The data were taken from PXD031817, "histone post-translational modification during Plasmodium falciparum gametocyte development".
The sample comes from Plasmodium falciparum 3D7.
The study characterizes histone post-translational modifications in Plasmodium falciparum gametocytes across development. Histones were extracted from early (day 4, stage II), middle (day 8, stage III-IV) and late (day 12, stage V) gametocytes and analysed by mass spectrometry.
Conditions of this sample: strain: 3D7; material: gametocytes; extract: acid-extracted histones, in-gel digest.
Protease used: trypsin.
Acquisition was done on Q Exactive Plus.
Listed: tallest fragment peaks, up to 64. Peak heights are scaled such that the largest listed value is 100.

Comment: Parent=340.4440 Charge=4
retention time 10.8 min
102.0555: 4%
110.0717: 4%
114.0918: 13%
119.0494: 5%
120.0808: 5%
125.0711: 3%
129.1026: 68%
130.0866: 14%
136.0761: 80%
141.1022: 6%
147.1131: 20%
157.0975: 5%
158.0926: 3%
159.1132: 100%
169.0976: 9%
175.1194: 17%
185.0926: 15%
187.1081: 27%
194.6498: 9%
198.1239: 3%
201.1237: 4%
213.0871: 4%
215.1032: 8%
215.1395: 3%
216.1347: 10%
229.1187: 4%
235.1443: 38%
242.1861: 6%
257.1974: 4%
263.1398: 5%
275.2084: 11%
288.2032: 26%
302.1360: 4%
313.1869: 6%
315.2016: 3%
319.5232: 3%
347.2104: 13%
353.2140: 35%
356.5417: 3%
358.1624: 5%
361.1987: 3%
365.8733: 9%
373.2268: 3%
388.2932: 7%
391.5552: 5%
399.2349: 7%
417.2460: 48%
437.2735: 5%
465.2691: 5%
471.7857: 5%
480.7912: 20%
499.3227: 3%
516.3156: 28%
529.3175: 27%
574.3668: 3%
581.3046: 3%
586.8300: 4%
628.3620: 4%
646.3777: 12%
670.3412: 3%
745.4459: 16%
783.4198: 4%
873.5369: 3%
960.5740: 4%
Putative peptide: SVDPSKVEEIKK
Certainty: 99%
Molecular formula: C59H103N15O21 | Calculated monoisotopic mass: 1357.7453 Da | Precursor error: +1.2 ppm | Share of listed intensity explained: 60% | Backbone bonds with an ion: 9 of 11 | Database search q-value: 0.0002 | Protein match: Pyridoxal 5'-phosphate synthase subunit Pdx1 (pdx1, C6KT50) | Residues: 63-74 | Neutral mass: 1357.747 Da | Residues whose order the peaks leave open: S1-V2
Ion assignments: 147.11 y1, 275.21 y2, 388.29 y3, 194.65 y3^2, 646.38 y5, 745.45 y6, 373.23 y6^2, 873.54 y7, 437.27 y7^2, 960.57 y8, 480.79 y8^2, 529.32 y9^2, 353.21 y9^3, 586.83 y10^2, 391.56 y10^3, 187.11 b2, 302.14 b3, 129.10 y1-H2O, 130.09 y1-NH3, 257.20 y2-H2O, 499.32 y4-H2O, 628.36 y5-H2O, 471.79 y8-H2O^2, 169.10 b2-H2O, 159.11 a2, 157.10 PS-CO internal, 185.09 PS internal, 198.12 SK-H2O internal, 201.12 VE-CO internal, 213.09 DP internal, 215.10 VD internal, 216.13 SK internal, 229.12 VE internal, 242.19 IK internal, 313.19 PSK internal, 315.20 SKV internal, 358.16 VEE internal, 670.34 PSKVEE internal, 102.06 Imm-E